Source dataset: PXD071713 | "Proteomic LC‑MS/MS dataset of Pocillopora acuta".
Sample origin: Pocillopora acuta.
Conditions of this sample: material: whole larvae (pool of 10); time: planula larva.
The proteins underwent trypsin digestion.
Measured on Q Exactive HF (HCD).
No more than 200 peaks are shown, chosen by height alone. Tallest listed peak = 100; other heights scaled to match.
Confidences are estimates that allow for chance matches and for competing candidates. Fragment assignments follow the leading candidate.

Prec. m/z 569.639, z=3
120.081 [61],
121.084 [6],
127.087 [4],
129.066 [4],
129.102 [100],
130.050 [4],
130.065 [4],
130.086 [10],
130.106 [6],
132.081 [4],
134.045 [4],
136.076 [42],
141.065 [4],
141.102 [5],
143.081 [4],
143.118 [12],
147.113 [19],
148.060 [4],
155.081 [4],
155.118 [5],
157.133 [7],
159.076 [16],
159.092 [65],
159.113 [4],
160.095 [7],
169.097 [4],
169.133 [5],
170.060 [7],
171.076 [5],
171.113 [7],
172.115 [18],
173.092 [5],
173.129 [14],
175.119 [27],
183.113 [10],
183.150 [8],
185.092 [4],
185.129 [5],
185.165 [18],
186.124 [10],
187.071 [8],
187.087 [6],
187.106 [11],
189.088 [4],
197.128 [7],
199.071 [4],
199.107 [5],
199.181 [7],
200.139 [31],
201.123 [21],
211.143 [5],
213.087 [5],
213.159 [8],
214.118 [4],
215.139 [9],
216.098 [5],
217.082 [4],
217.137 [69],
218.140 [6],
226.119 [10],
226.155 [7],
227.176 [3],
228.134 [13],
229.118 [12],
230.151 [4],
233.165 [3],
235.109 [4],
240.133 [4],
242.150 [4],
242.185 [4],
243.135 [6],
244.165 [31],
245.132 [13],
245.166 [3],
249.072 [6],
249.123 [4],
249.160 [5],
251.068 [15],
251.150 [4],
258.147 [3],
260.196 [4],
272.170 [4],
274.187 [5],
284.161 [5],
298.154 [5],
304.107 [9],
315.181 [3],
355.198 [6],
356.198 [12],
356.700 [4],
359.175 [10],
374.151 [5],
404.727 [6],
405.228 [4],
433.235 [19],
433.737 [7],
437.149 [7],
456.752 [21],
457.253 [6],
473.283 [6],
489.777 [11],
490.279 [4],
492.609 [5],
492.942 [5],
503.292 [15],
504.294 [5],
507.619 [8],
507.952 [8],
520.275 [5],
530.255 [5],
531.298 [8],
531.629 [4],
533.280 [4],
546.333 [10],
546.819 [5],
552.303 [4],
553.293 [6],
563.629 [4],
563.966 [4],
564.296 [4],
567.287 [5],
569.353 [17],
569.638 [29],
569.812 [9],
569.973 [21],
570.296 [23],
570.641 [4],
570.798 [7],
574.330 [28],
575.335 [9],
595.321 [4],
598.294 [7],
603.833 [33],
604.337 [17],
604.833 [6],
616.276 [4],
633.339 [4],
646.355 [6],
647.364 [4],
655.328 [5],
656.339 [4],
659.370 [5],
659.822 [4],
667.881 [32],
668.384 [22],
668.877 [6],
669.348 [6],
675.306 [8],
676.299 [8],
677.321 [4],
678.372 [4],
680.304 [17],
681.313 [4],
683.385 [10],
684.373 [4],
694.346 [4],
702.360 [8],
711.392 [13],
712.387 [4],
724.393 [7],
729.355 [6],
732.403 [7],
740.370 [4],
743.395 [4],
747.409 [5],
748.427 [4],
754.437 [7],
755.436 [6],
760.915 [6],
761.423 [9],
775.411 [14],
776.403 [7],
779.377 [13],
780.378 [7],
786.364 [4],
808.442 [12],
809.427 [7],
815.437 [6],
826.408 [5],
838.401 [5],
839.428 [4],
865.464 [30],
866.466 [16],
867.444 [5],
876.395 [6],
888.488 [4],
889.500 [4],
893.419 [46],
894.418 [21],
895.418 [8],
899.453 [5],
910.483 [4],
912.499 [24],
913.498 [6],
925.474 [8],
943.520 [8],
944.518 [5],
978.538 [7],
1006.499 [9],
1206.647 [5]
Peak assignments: 159.076 -> a(2)+ | 159.092 -> immonium W | 160.095 -> immonium W iso1 | 175.119 -> y(1)+ | 187.071 -> b(2)+ | 356.198 -> y(6)++ | 356.700 -> y(6)++ iso1 | 404.727 -> y(7)++ | 405.228 -> y(7)++ iso1 | 433.235 -> y(8)++ | 433.737 -> y(8)++ iso1 | 489.777 -> y(9)++ | 490.279 -> y(9)++ iso1 | 503.292 -> y(4)+ | 504.294 -> y(4)+ iso1 | 507.619 -> y(13)+++ | 507.952 -> y(13)+++ iso1 | 531.298 -> y(14)+++ | 531.629 -> y(14)+++ iso1 | 563.629 -> p-H2O+++ | 563.966 -> p-H2O+++ iso1 | 564.296 -> p-H2O+++ iso2 | 567.287 -> b(10)++ | 569.638 -> p+++ | 569.973 -> p+++ iso1 | 574.330 -> y(5)+ | 575.335 -> y(5)+ iso1 | 595.321 -> y(11)-NH3++ | 603.833 -> y(11)++ | 604.337 -> y(11)++ iso1 | 616.276 -> b(5)+ | 659.370 -> y(12)-NH3++ | 667.881 -> y(12)++ | 668.384 -> y(12)++ iso1 | 694.346 -> b(13)-NH3++ | 711.392 -> y(6)+ | 729.355 -> b(6)+ | 760.915 -> y(13)++ | 808.442 -> y(7)+ | 865.464 -> y(8)+ | 866.466 -> y(8)+ iso1 | 899.453 -> b(8)+ | 978.538 -> y(9)+ | 1206.647 -> y(11)+
Hits:
1. DAWKDLIGPHASLQR - firm
Modified residues: none; Chemical formula: C76H119N23O22; Calculated monoisotopic mass: 1705.8900 Da; Bond coverage: 12 of 14; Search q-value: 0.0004; Measured neutral mass: 1705.895 Da; Stretches of unproven order: S12-Q14